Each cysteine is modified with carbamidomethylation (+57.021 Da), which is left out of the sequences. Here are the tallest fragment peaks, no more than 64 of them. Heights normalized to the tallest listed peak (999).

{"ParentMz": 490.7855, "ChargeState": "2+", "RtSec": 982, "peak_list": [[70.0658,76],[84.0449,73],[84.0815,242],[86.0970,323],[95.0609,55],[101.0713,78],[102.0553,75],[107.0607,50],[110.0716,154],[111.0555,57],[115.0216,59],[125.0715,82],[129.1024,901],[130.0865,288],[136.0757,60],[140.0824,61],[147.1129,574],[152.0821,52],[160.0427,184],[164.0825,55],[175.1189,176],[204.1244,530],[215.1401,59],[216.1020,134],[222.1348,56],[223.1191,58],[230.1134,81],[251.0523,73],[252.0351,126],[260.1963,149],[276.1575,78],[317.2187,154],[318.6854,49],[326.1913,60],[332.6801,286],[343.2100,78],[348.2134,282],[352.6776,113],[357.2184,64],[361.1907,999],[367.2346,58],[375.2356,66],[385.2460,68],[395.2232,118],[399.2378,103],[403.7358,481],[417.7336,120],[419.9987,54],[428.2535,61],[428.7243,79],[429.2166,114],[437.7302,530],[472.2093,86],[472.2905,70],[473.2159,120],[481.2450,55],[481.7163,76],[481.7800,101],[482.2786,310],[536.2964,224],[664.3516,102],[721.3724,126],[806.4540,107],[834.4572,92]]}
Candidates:
1. RLEHQGIK - 99%
Share of listed intensity explained: 55%
Source protein: Vacuolar protein sorting-associated protein 26B (Vps26b, Q8C0E2)
Position in protein: 60-67
Taxon: Mus musculus
Measured neutral mass: 979.556 Da
Residues the ladder does not order: R1-E3
Assigned peaks: {"b6 2+": 361.19, "y1-H2O": 129.10, "y1": 147.11, "imm(L/I)": 86.10, "prec-NH3 2+": 482.28, "y1-NH3": 130.09, "b5 2+": 332.68, "imm(K-NH3)": 84.08, "b4": 536.30, "imm(H)": 110.07, "y3": 317.22, "y2": 260.20, "b6": 721.37, "b7 2+": 417.73, "b6-NH3 2+": 352.68, "y7-H2O": 806.45, "b3": 399.24, "b5": 664.35, "prec-H2O 2+": 481.78, "b7": 834.46, "imm(Q)": 101.07, "imm(E)": 102.06, "imm(E-H2O)": 84.04, "y4-NH3": 428.25}

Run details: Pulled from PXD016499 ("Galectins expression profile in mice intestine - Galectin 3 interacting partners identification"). Sample organism: Mus musculus. The peptides come from proteins digested with trypsin. Fragmented using HCD.